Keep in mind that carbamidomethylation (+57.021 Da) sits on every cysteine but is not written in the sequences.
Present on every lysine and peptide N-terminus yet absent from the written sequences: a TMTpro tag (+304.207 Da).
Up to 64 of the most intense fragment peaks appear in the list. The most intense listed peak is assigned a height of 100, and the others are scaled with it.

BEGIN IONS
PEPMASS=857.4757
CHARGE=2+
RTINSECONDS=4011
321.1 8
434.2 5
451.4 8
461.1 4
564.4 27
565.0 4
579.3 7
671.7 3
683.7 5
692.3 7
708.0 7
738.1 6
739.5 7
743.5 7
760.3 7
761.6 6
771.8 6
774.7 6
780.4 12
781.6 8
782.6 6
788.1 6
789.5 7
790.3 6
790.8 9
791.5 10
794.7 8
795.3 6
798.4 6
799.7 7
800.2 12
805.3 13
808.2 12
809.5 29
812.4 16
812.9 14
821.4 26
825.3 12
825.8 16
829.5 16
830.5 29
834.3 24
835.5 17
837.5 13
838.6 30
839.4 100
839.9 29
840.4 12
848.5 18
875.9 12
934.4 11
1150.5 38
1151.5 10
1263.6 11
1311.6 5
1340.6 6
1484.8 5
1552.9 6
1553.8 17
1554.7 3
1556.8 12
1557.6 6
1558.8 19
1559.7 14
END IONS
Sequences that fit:
- EEEEITDLK - high
Modified residues: only the fixed ones
Elemental formula: C62[13C]14H126N12[15N]4O27
Cleavages seen: 5 of 8
Protein: FtsK/SpoIIIE family protein, putative EssC component of Type VII secretion system (KY5_4642c, A0A291QD03)
Residues: 1016-1024
Taxon: Streptomyces formicae
Stretches of unproven order: E1-E3, T6-D7
Matched peaks: y1 451.4, y2 564.4, y4 780.4, b3 692.3, b4 821.4, b5 934.4, b7 1150.5, b8 1263.6, prec-H2O++ 848.5

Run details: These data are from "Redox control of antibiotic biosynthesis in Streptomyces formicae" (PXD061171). The sample under study is from Streptomyces formicae. For digestion, trypsin was used. The instrument was Orbitrap Eclipse, and the fragmentation method was CID. Fragments were measured at unit resolution, so match them within 0.5 m/z.